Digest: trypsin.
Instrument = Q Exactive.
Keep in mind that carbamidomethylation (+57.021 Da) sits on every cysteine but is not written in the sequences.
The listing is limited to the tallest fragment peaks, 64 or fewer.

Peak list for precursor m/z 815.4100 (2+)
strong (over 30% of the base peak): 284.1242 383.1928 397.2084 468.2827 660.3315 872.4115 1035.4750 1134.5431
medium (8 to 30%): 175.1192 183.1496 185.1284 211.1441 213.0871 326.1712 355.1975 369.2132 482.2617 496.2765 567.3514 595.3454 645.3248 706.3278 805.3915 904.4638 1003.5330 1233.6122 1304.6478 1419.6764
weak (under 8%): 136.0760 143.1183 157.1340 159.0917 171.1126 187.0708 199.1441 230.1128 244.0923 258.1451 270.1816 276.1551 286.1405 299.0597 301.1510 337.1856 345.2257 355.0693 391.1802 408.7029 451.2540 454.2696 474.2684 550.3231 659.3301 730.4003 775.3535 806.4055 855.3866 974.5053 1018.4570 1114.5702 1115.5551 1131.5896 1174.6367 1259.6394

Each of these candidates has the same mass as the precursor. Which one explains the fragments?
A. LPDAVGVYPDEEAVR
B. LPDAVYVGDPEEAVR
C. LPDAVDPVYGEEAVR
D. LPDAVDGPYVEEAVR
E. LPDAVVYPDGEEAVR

Choice E (LPDAVVYPDGEEAVR). Ion matches (b and y): 11 for A, 13 for B, 12 for C, 11 for D and 16 for E.

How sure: 99%
Peak labels:
136.0760: immonium Y
143.1183: int. AV-CO
171.1126: int. AV
175.1192: y1
183.1496: a2
187.0708: int. DA
199.1441: int. VV
211.1441: b2
213.0871: int. PD
270.1816: int. AVV
284.1242: int. PDA
286.1405: int. DAV
326.1712: b3
345.2257: y3
369.2132: a4
383.1928: int. PDAV
397.2084: b4
468.2827: a5
474.2684: y4
482.2617: int. PDAVV
496.2765: b5
567.3514: a6
595.3454: b6
645.3248: int. PDAVVY
660.3315: y6
775.3535: y7
806.4055: precursor-H2O²⁺
855.3866: y8-NH3
872.4115: y8
1018.4570: y9-NH3
1035.4750: y9
1134.5431: y10
1233.6122: y11
1304.6478: y12
1419.6764: y13